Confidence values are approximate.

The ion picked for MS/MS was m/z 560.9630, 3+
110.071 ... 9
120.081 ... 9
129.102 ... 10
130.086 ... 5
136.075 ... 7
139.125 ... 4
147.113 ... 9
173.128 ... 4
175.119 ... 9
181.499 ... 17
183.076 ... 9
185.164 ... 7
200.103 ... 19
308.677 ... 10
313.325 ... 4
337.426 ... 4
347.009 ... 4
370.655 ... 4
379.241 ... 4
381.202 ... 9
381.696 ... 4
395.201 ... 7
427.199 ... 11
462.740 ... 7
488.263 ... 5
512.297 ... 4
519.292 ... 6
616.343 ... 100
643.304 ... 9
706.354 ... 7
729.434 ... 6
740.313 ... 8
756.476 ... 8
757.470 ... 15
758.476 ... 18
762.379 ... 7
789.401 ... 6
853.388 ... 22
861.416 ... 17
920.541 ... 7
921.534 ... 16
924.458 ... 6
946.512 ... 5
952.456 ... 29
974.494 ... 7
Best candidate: LPDHVSGM[Oxidation]VLPSVSAR
Assignment confidence: 0.90
Chemical formula: C72H121N21O23S
Calculated monoisotopic mass: 1679.8665 Da
Precursor mass error: +0.4 ppm
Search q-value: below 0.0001
From protein: Rhoptry neck protein RON8 (RON8, S8F1T4)
Location: 445-460
Order not fixed by the main ion series: L1-G7, S12-A15
Assignments:
110.071 ... 9 = imm(H)
120.081 ... 9 = unassigned
129.102 ... 10 = unassigned
130.086 ... 5 = unassigned
136.075 ... 7 = unassigned
139.125 ... 4 = unassigned
147.113 ... 9 = unassigned
173.128 ... 4 = unassigned
175.119 ... 9 = y1
181.499 ... 17 = unassigned
183.076 ... 9 = unassigned
185.164 ... 7 = unassigned
200.103 ... 19 = unassigned
308.677 ... 10 = y6 2+
313.325 ... 4 = unassigned
337.426 ... 4 = unassigned
347.009 ... 4 = unassigned
370.655 ... 4 = unassigned
379.241 ... 4 = unassigned
381.202 ... 9 = unassigned
381.696 ... 4 = unassigned
395.201 ... 7 = unassigned
427.199 ... 11 = b8 2+
462.740 ... 7 = unassigned
488.263 ... 5 = y9 2+
512.297 ... 4 = unassigned
519.292 ... 6 = y5
616.343 ... 100 = y6
643.304 ... 9 = unassigned
706.354 ... 7 = b7
729.434 ... 6 = y7
740.313 ... 8 = unassigned
756.476 ... 8 = unassigned
757.470 ... 15 = unassigned
758.476 ... 18 = unassigned
762.379 ... 7 = unassigned
789.401 ... 6 = unassigned
853.388 ... 22 = b8
861.416 ... 17 = unassigned
920.541 ... 7 = unassigned
921.534 ... 16 = unassigned
924.458 ... 6 = a9
946.512 ... 5 = unassigned
952.456 ... 29 = b9
974.494 ... 7 = unassigned

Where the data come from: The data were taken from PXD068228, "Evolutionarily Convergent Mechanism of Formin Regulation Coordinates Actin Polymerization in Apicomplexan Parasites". The sample is from Toxoplasma gondii ME49. The study asks how formin 1 (FRM1) in Toxoplasma gondii is positioned at the parasite apex and regulated during the switch from intracellular replication to motility. Proteins bound to beads, likely co-purifying with FRM1, were identified by mass spectrometry; this revealed a complex with a protein methyltransferase. The enzyme used for digestion was trypsin. The spectra were recorded on Orbitrap Eclipse.